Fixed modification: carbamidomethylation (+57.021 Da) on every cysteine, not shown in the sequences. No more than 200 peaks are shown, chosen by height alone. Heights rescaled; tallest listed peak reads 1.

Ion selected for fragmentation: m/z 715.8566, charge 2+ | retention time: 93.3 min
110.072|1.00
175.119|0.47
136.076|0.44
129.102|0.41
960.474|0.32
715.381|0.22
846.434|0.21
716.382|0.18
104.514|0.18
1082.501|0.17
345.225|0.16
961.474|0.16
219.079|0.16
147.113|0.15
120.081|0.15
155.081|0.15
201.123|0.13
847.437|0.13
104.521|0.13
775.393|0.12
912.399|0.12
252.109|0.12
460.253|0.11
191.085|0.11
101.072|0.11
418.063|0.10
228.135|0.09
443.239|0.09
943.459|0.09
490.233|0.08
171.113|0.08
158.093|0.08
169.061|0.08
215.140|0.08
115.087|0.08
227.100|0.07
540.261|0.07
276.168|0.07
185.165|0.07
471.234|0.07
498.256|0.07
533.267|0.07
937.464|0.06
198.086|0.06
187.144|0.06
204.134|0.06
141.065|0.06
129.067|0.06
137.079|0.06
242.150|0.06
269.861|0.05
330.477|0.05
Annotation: 110.072 is imm(H), 136.076 is imm(Y), 137.079 is imm(Y) iso1, 158.093 is y1-17, 171.113 is b2, 175.119 is y1, 201.123 is SL internal, 252.109 is HN internal, 345.225 is y3, 443.239 is a4, 460.253 is y4, 471.234 is b4, 540.261 is y10-18^2, 775.393 is y7, 846.434 is y8, 847.437 is y8 iso1, 960.474 is y9, 961.474 is y9 iso1
Leading candidate: LGYHNASLDDVAR, high, 99%
Formula: C61H95N19O21
Error: +2.6 ppm
Matched intensity: 51%
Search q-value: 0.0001
Taxon: Bordetella bronchiseptica

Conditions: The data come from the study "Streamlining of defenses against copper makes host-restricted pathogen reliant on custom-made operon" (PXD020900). Organism(s): Bordetella bronchiseptica. Experimental condition: material: cells; medium: Stainer-Scholte medium. Peptides were produced with trypsin as the protease. Measurements were performed with Q Exactive as the instrument.